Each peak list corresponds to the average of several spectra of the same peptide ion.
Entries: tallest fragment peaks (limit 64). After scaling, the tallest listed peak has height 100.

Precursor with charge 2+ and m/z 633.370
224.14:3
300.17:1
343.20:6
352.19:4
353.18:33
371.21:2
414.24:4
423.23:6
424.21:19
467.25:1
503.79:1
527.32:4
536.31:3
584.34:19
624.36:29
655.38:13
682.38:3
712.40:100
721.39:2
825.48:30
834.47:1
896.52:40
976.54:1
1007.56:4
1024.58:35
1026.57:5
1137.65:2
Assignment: QLQAIGAGLAAPR 99%
PTMs: none
Formula: C55H96N18O16
Calculated mass: 1264.7252 Da
Intensity explained: 97%
Bonds covered: 10 of 12
Fragment assignments: 224.14: b2-H2O, 343.20: y3, 352.19: b3-H2O, 353.18: b3-NH3, 414.24: y4, 423.23: b4-H2O, 424.21: b4-NH3, 527.32: y5, 536.31: b5-H2O, 584.34: y6, 624.36: precursor-H2O 2+, 655.38: y7, 682.38: b7, 712.40: y8, 721.39: b8-H2O, 825.48: y9, 834.47: b9-H2O, 896.52: y10, 976.54: b11-H2O, 1007.56: y11-NH3, 1024.58: y11, 1137.65: y12

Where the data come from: The sample material stems from Zea mays. The technique used to fragment the peptides was CID.